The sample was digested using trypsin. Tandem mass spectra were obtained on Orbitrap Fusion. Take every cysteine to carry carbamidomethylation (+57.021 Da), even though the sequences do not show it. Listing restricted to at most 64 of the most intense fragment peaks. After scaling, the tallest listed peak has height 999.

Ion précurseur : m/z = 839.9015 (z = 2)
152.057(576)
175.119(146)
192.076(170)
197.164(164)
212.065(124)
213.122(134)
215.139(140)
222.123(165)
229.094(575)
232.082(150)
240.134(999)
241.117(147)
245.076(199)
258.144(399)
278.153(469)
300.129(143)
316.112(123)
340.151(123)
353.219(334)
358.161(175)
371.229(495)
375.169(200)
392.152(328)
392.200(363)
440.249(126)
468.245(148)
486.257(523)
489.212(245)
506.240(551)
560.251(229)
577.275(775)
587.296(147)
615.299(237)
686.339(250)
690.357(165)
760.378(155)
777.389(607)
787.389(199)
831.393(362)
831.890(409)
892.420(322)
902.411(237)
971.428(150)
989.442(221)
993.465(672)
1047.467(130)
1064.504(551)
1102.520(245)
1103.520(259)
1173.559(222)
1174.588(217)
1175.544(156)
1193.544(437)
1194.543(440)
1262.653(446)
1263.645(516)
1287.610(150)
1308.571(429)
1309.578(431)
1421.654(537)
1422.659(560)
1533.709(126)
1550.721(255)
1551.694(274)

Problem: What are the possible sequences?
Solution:
1. KELDEATDSLANNMK (firm)

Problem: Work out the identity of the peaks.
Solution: 229.094 is int(NN), 240.134 is b2-18, 241.117 is b2-17, 245.076 is int(DE), 258.144 is b2, 278.153 is y2, 300.129 is int(ANN), 316.112 is int(DEA), 340.151 is int(ELD-18), 353.219 is b3-18, 358.161 is int(ELD), 371.229 is b3, 375.169 is y3-17, 392.200 is y3, 468.245 is b4-18, 486.257 is b4, 489.212 is y4-17, 506.240 is y4, 560.251 is y5-17, 577.275 is y5, 615.299 is b5, 686.339 is b6, 690.357 is y6, 760.378 is y7-17, 777.389 is y7, 787.389 is b7, 831.393 is precursor-17^2, 831.890 is precursor-17^2 iso1, 892.420 is y8, 902.411 is b8, 971.428 is b9-18, 989.442 is b9, 993.465 is y9, 1047.467 is y10-17, 1064.504 is y10, 1102.520 is b10, 1103.520 is b10 iso1, 1173.559 is b11, 1175.544 is y11-18, 1193.544 is y11, 1194.543 is y11 iso1, 1287.610 is b12, 1308.571 is y12, 1309.578 is y12 iso1, 1421.654 is y13, 1422.659 is y13 iso1, 1550.721 is y14

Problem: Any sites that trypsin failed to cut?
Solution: Missed cleavage count: 1; located after K1.

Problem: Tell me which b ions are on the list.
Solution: b2, b3, b4, b5, b6, b7, b8, b9, b10, b11 and b12.